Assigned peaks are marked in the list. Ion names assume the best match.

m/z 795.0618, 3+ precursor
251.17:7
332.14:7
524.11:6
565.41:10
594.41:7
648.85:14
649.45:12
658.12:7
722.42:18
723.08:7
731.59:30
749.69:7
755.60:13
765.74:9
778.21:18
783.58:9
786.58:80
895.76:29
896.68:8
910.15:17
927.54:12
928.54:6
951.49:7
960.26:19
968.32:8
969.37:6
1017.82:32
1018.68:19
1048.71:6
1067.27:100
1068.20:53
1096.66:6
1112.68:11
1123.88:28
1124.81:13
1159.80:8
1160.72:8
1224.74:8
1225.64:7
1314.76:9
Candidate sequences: none found

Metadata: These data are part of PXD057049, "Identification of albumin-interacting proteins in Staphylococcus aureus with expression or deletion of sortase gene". The sample under study is from Staphylococcus aureus. Recorded for this sample: genotype: srtA deletion; treatment: albumin bait; extract: albumin pull-down. The enzyme used for digestion was trypsin. Fragmentation by CID; spectra measured on LTQ Orbitrap Elite. Fragment masses are of low resolution, good to about 0.5 m/z.